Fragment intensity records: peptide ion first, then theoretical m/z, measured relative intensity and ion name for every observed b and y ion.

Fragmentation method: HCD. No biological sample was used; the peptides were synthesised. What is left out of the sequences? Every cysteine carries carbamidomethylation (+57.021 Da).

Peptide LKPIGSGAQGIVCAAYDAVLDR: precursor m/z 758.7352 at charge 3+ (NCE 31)
```
175.1190/46.0 y1;
242.1863/17.4 b2;
290.1459/13.7 y2;
403.2299/29.6 y3;
455.2613/26.0 b10 2+;
573.3355/48.6 y5;
577.2690/12.5 y10 2+;
641.3528/15.9 b13 2+;
688.3624/75.0 y6;
851.4258/100.0 y7;
851.4351/100.0 b17 2+;
909.5153/53.2 b10;
922.4629/89.4 y8;
993.5000/66.6 y9;
1022.5993/42.5 b11;
1121.6677/27.5 b12;
1153.5306/72.5 y10;
1252.5990/32.6 y11
```

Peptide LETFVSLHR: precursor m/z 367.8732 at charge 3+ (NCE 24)
```
156.5926/1.7 y2 2+;
175.1190/13.3 y1;
213.1346/1.8 y3 2+;
243.1339/21.4 b2;
256.6506/5.9 y4 2+;
306.1848/11.6 y5 2+;
312.1779/20.6 y2;
344.1816/3.5 b3;
379.7190/13.5 y6 2+;
425.2619/16.5 y3;
430.2429/23.0 y7 2+;
464.2504/0.3 b8 2+;
491.2500/1.2 b4;
494.7642/7.4 y8 2+;
512.2939/100.0 y4;
590.3184/0.3 b5;
611.3624/77.5 y5;
758.4308/16.5 y6;
859.4785/0.7 y7
```

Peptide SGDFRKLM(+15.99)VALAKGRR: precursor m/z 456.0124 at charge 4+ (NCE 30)
```
145.0608/39.8 b2;
175.1190/44.5 y1;
194.6244/6.8 y3 2+;
258.6719/7.5 y4 2+;
260.0877/23.3 b3;
294.1904/7.9 y5 2+;
346.1797/3.9 b6 2+;
350.7325/22.9 y6 2+;
377.5657/7.4 y10 3+;
386.2510/63.9 y7 2+;
388.2415/18.0 y3;
402.7218/35.2 b7 2+;
435.7852/85.6 y8 2+;
472.2978/12.0 y12 3+;
476.2395/13.1 b8 2+;
509.3029/41.7 y9 2+;
521.3206/96.3 y13 3+;
525.7737/5.6 b9 2+;
549.6435/22.4 b15 3+;
559.6629/86.8 y14 3+;
561.2922/6.9 b10 2+;
565.8450/8.3 y10 2+;
578.6700/100.0 y15 3+;
587.3736/4.1 y5;
617.8343/3.7 b11 2+;
653.3528/3.1 b12 2+;
691.3522/18.2 b6;
717.4003/4.5 b13 2+;
804.4363/4.0 b7
```

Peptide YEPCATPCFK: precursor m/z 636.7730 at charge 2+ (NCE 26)
```
147.1128/0.6 y1;
293.1132/7.7 b2;
294.1812/0.5 y2;
390.1660/0.1 b3;
442.1937/1.2 y7 2+;
454.2119/0.2 y3;
490.7201/100.0 y8 2+;
550.1966/0.2 b4;
551.2646/5.0 y4;
555.2413/0.3 y9 2+;
621.2337/0.3 b5;
652.3123/2.5 y5;
722.2814/0.3 b6;
723.3494/5.2 y6;
883.3801/3.9 y7;
980.4329/19.2 y8;
1109.4755/0.1 y9
```

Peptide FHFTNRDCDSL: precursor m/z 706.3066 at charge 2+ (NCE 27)
```
110.0706/3.4 imm(H);
132.1019/1.6 y1;
219.1339/2.6 y2;
285.1346/82.1 b2;
432.2030/19.8 b3;
494.1915/1.5 y4;
533.2507/2.0 b4;
539.7298/3.3 b8 2+;
597.2433/17.9 b9 2+;
609.2184/1.1 y5;
632.7724/44.0 y10 2+;
640.7593/17.2 b10 2+;
765.3196/2.2 y6;
803.3947/1.3 b6;
879.3625/7.4 y7;
918.4217/3.4 b7;
980.4102/32.9 y8;
1078.4523/1.2 b8;
1127.4786/100.0 y9;
1193.4792/1.6 b9;
1264.5375/0.9 y10
```

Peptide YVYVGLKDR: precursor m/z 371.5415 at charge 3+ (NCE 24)
```
175.1190/7.3 y1;
209.6241/0.4 y3 2+;
263.1390/31.5 b2;
266.1661/1.0 y4 2+;
290.1459/3.3 y2;
294.6768/17.1 y5 2+;
344.2110/34.7 y6 2+;
418.2408/11.7 y3;
425.7427/100.0 y7 2+;
475.2769/48.5 y8 2+;
531.3250/5.8 y4;
588.3464/82.5 y5;
687.4148/29.1 y6;
850.4781/4.1 y7
```

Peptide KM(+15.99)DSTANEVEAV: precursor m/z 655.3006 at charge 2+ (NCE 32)
```
118.0863/33.3 y1;
189.1234/42.5 y2;
276.1376/2.6 b2;
318.1660/4.2 y3;
325.6443/0.6 b6 2+;
382.6658/9.2 b7 2+;
391.1646/3.7 b3;
417.2344/1.1 y4;
447.1871/53.8 b8 2+;
478.1966/2.4 b4;
496.7213/9.1 b9 2+;
561.2426/8.6 b10 2+;
579.2443/9.5 b5;
650.2814/29.1 b6;
764.3243/32.6 b7;
893.3669/100.0 b8;
992.4354/24.9 b9;
1121.4779/14.7 b10;
1192.5150/4.1 b11
```

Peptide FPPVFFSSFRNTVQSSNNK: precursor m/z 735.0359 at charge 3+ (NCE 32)
```
147.1128/10.2 y1;
245.1284/21.5 b2;
261.1557/8.9 y2;
342.1812/2.3 b3;
375.1987/2.2 y3;
462.2307/2.5 y4;
549.2627/7.2 y5;
588.3181/3.8 b5;
735.3865/100.0 b6;
776.3897/2.3 y7;
808.3948/11.1 y14 2+;
881.9290/22.0 y15 2+;
931.4632/10.4 y16 2+;
971.9760/10.2 b17 2+;
979.9896/82.9 y17 2+;
1028.5160/4.1 y18 2+
```

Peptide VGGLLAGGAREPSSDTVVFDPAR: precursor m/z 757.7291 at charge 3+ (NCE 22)
```
175.1190/9.8 y1;
214.1186/11.6 b3;
327.2027/15.1 b4;
343.2088/21.8 y3;
440.2867/18.1 b5;
511.3239/8.8 b6;
605.3042/30.0 y5;
704.3726/37.9 y6;
734.8732/18.7 b16 2+;
784.4073/21.0 b17 2+;
852.4210/16.4 y16 2+;
880.9318/89.3 y17 2+;
916.4503/100.0 y18 2+;
972.9923/52.3 y19 2+;
1013.5156/62.6 b21 2+;
1086.5558/18.3 y22 2+
```

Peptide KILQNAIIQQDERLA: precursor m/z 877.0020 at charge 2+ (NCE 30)
```
242.1863/13.5 b2;
355.2704/21.6 b3;
359.2401/18.3 y3;
488.2827/87.7 y4;
603.3097/18.1 y5;
668.4090/20.2 b6;
731.3682/22.4 y6;
775.9361/12.8 b13 2+;
781.4930/28.7 b7;
832.4781/14.4 b14 2+;
859.4268/91.7 y7;
894.5771/14.5 b8;
972.5109/100.0 y8;
1085.5950/55.2 y9;
1156.6321/44.5 y10;
1270.6750/52.9 y11;
1398.7335/30.1 y12;
1511.8176/20.2 y13
```

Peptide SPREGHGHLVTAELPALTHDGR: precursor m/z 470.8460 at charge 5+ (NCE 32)
```
175.1190/10.3 y1;
185.0921/5.5 b2;
232.1404/26.6 y2;
242.6168/8.7 y4 2+;
264.1323/2.0 b5 2+;
289.4875/31.3 y8 3+;
293.1406/10.2 y5 2+;
347.1674/12.7 y3;
349.6826/15.8 y6 2+;
385.2012/36.7 y7 2+;
429.7019/72.7 b8 2+;
433.7276/100.0 y8 2+;
484.2263/23.3 y4;
486.2439/64.2 b9 2+;
490.2696/7.2 y9 2+;
535.7781/33.1 b10 2+;
585.2739/41.4 y5;
621.8206/23.3 b12 2+;
686.3419/52.2 b13 2+;
698.3580/32.0 y6;
721.3376/8.4 b7;
769.3951/22.9 y7;
858.3965/4.3 b8;
866.4479/21.0 y8
```